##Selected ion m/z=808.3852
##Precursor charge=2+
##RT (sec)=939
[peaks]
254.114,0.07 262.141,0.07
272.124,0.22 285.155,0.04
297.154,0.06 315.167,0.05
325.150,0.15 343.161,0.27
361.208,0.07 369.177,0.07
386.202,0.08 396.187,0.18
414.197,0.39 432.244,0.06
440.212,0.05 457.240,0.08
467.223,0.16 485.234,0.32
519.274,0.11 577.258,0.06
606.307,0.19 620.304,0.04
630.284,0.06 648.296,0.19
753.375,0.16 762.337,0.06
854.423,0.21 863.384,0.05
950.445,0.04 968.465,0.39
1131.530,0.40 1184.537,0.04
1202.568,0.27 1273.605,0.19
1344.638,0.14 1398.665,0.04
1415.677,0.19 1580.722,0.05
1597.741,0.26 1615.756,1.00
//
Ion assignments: 254.114 -> b(3)-18, 262.141 -> y(2), 272.124 -> b(3), 285.155 -> int. AAAA, 315.167 -> a(4), 325.150 -> b(4)-18, 343.161 -> b(4), 361.208 -> y(3), 386.202 -> a(5), 396.187 -> b(5)-18, 414.197 -> b(5), 432.244 -> y(4), 457.240 -> a(6), 467.223 -> b(6)-18, 485.234 -> b(6), 519.274 -> y(5), 606.307 -> y(6), 620.304 -> a(7), 630.284 -> b(7)-18, 648.296 -> b(7), 753.375 -> y(7), 762.337 -> b(8), 854.423 -> y(8), 863.384 -> b(9), 968.465 -> y(9), 1131.530 -> y(10), 1202.568 -> y(11), 1273.605 -> y(12), 1344.638 -> y(13), 1415.677 -> y(14), 1615.756 -> prec
Top candidate: EAAAAAYNTFSSAVDK 99%
PTMs: none
Formula: C70H106N18O26
Calculated mass: 1614.7526 Da
Precursor mass error: +2.0 ppm
Backbone bonds with an ion: 13 of 15
Observed mass: 1614.756 Da
Order not fixed by the main ion series: E1-A2, D15-K16

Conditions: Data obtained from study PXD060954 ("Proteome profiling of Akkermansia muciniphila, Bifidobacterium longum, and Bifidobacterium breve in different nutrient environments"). Source organism: Akkermansia muciniphila ATCC BAA-835. Sample conditions: strain: ATCC BAA-835; treatment: monoculture; medium: BHI base medium; material: cell pellet; time: 24 h. The protease here was trypsin. Acquired on timsTOF Pro.